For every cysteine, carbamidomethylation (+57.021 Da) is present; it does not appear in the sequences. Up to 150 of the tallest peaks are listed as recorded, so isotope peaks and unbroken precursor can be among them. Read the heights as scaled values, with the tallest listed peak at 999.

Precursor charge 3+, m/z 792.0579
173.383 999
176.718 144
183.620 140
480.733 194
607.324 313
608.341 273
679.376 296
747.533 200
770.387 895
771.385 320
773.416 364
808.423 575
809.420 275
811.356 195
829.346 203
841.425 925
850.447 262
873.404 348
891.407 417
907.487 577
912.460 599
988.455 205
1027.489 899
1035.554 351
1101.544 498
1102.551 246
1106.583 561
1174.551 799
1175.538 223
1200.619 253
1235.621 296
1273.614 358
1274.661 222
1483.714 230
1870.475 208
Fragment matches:
  607.324 y5
  770.387 y6
  841.425 y7
  912.460 y8
  1027.489 y9
  1174.551 y10
  1273.614 y11
  891.407 b7
  988.455 b8
  1101.544 b9
  1200.619 b10
  873.404 b7-H2O
  771.385 y6 M+1
  1102.551 b9 M+1
First choice: W[Dioxidation]LELTESPIVFDAAYDFLGR
Match confidence: 35%
Close rivals: nothing close
Precursor neutral mass: 2373.152 Da

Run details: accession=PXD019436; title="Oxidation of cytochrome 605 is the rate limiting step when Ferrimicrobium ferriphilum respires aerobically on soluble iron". The sample analysed here came from Ferrimicrobium acidiphilum DSM 19497. Experimental condition: strain: DSM 19497; material: cells. Digestion was done with trypsin. For these measurements the instrument was Orbitrap Fusion and fragmentation was done by HCD.